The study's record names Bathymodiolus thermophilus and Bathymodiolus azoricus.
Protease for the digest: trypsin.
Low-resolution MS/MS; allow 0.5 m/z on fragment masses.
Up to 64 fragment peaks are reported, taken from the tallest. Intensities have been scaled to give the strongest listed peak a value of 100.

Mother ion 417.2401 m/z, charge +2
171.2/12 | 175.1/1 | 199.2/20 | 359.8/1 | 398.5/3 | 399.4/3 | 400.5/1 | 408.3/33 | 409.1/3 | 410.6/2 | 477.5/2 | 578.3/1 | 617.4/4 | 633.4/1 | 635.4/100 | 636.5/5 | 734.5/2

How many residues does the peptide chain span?
It has 9 residues.

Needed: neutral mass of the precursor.
Result 832.466 Da; calc: (m/z − 1.00728) × 2.

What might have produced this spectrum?
- VVGTTGATK, probability 99%

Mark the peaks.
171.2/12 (a2) | 175.1/1 (unassigned) | 199.2/20 (b2) | 359.8/1 (unassigned) | 398.5/3 (unassigned) | 399.4/3 (unassigned) | 400.5/1 (unassigned) | 408.3/33 (p-H2O++) | 409.1/3 (unassigned) | 410.6/2 (unassigned) | 477.5/2 (y5) | 578.3/1 (y6) | 617.4/4 (y7-H2O) | 633.4/1 (unassigned) | 635.4/100 (y7) | 636.5/5 (y7 M+1) | 734.5/2 (y8)